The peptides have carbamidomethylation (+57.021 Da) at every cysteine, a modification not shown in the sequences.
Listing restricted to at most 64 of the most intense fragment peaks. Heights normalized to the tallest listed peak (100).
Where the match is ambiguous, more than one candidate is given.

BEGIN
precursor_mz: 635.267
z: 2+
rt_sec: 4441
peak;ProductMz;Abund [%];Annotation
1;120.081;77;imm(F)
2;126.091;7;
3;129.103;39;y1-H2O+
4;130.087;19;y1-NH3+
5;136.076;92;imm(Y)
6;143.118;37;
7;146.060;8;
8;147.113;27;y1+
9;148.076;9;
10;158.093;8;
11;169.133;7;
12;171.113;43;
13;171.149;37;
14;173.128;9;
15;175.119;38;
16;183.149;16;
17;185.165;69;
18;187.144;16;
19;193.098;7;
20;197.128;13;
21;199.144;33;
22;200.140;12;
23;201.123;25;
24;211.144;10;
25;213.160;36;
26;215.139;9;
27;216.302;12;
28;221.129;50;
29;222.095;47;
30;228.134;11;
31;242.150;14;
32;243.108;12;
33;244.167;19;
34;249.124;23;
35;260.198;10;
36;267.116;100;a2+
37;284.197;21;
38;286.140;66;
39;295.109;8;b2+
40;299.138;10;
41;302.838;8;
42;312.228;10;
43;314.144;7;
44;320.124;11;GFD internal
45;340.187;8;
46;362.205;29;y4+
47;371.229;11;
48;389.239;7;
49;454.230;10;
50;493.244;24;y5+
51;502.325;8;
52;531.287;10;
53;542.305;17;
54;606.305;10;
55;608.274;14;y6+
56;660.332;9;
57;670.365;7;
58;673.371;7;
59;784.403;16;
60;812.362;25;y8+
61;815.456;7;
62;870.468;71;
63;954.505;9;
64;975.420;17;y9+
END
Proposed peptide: MYYGFDMGGTK (confidence 0.99)
PTMs: none
Bonds covered: 6 of 10
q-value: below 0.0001
Species: Proteus mirabilis
Apparently also in the isolation window: VADIPLENIER (2+, m/z 634.84): b2+ 171.113, y1+ 175.119, b3+ 286.140, y4+ 531.287, y5+ 660.332, y7+ 870.468

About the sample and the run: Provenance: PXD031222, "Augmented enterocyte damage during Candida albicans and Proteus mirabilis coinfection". Organisms in this study: Candida albicans and Proteus mirabilis HI4320. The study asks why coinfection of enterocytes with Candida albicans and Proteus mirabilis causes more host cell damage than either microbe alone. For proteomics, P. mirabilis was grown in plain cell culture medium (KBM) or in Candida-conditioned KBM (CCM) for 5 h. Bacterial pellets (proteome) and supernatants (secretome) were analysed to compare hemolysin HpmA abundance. Sample conditions: strain: HI4320; medium: KBM cell culture medium; treatment: none (unconditioned medium); time: 5 h. Protein digestion was performed with trypsin. The mass spectrometer was Q Exactive HF.